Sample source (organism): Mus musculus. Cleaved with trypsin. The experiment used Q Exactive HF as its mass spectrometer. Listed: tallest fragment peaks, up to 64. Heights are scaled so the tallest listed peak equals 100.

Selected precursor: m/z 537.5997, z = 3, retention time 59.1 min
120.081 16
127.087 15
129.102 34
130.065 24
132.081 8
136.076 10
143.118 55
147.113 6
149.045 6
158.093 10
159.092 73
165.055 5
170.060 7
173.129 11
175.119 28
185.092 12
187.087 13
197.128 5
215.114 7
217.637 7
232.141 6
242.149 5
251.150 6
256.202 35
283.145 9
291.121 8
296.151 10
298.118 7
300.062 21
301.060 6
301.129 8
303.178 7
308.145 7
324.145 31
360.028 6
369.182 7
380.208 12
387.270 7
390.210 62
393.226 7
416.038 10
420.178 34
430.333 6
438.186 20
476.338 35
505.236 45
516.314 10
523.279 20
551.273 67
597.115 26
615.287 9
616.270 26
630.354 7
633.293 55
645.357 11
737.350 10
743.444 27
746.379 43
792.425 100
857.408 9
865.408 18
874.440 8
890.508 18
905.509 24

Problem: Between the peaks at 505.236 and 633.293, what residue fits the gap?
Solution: gap=128.057; residue=glutamine (Q); residue mass=128.059

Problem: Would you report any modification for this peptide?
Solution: Nope.

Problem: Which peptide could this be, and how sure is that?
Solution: HWNIWQIQDSAGR (high)

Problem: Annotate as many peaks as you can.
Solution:
158.093,y1-NH3
159.092,W immonium
175.119,y1
215.114,y2-NH3
232.141,y2
242.149,internal QI
296.151,a2
301.129,internal WN
303.178,y3
308.145,y6-H2O++
324.145,b2
369.182,b5++
390.210,y4
420.178,b3-H2O
438.186,b3
505.236,y5
523.279,a4
551.273,b4
615.287,y6-H2O
616.270,y6-NH3
633.293,y6
737.350,b5
746.379,y7
857.408,y8-NH3
865.408,b6
874.440,y8

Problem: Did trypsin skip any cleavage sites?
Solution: Zero.

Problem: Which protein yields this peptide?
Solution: Collagen alpha-1(IX) chain (Col9a1, Q05722), residues 127 to 139.

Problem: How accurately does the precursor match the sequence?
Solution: Computed m/z 537.5989, giving +1.4 ppm error.